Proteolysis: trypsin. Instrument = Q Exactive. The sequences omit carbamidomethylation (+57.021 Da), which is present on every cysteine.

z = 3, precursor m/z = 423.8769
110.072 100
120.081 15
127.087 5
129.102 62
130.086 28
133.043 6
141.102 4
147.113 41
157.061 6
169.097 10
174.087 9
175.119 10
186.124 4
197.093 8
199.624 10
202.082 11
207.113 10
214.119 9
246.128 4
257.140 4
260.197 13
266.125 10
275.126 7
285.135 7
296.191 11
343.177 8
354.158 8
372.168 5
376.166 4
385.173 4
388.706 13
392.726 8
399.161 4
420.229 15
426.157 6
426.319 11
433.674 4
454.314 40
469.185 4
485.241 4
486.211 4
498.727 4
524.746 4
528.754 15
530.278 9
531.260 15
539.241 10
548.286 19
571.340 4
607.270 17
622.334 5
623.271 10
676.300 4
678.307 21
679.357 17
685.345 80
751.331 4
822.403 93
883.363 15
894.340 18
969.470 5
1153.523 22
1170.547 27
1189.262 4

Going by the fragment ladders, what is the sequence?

Taking the precursor at m/z 423.8769 with its charge of 3+, we get a neutral mass of 1268.609 Da.

y ions read from the C-terminal end; the starting point is water plus a proton (19.018):
y1 147.113: +128.095 = K
y2 260.197: +113.084 = L/I
y3 420.229: +160.032 = C(+57.02)
y4 548.286: +128.057 = Q
y5 685.345: +137.059 = H
y6 822.403: +137.058 = H
y7 969.470: +147.067 = F
y9 1170.547: +201.077 = a gap consistent with N + S
From the final y ion to the full peptide (MH+): 99.07 = V

That gives V<gap 201.077>FHHQCLK; these steps do not settle the rest. Leu and Ile weigh the same, so both are written L.

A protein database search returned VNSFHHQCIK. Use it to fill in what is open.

201.077 Da is NS, whose residues add up to 201.075.
Calculated mass 1268.608 Da; observed 1268.609 Da.

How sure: very strong
What each peak is: 147.113: y1 | 260.197: y2 | 420.229: y3 | 548.286: y4 | 685.345: y5 | 343.177: y5^2 | 822.403: y6 | 969.470: y7 | 485.241: y7^2 | 528.754: y8^2 | 1170.547: y9 | 214.119: b2 | 129.102: y1-18 | 130.086: y1-17 | 530.278: y4-18 | 531.260: y4-17 | 1153.523: y9-17 | 197.093: b2-17 | 186.124: a2 | 174.087: internal-NS-28 | 202.082: internal-NS | 257.140: internal-FH-28 | 266.125: internal-HQ | 275.126: internal-HH | 285.135: internal-FH | 354.158: internal-SFH-18 | 372.168: internal-SFH | 426.157: internal-HQC | 486.211: internal-NSFH | 539.241: internal-HQCI | 110.072: immonium H | 120.081: immonium F | 133.043: immonium C(cam)